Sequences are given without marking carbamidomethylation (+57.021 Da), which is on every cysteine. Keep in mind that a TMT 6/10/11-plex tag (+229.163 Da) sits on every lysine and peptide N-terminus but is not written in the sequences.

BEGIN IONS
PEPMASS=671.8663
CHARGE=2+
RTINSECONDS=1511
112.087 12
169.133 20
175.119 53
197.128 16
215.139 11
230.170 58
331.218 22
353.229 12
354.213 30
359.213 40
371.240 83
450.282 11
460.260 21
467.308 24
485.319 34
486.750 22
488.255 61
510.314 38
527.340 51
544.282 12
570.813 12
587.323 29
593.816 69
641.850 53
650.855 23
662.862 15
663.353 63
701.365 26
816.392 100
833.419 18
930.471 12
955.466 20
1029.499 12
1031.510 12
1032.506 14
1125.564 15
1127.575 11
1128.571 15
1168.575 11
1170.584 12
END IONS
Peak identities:
175.119,y1
371.240,y3
527.340,y4
359.213,b1
488.255,b2
587.323,b3
701.365,b4
816.392,b5
486.750,b6²⁺
353.229,y3-H2O
354.213,y3-NH3
510.314,y4-NH3
955.466,b6-NH3
331.218,a1
460.260,a2
662.862,p-H2O²⁺
663.353,p-NH3²⁺
169.133,internal PV-CO
197.128,internal PV
112.087,imm. R-NH3
230.170,intact tag
Sequences that fit: {"EEVNDRPVR": 0.99}
Mods: only the fixed ones
Elemental formula: C53[13C]4H96N17[15N]O19
Calculated mass: 1341.7204 Da
Error: -1.7 ppm
Explained intensity: 67%
Backbone bonds with an ion: 7 of 8
Species: Homo sapiens
Neutral mass: 1341.718 Da
Order not fixed by the main ion series: P7-V8

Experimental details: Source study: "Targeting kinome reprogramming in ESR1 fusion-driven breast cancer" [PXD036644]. Species listed for the study: Homo sapiens and Mus musculus. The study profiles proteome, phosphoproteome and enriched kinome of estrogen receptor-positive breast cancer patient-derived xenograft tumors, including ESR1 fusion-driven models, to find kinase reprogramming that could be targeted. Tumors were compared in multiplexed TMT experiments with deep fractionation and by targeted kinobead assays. The sample: material: patient-derived xenograft tumor; clinical group: ER-positive breast cancer; fraction: 04. Digested with trypsin. Fragmentation: HCD; instrument: LTQ Orbitrap.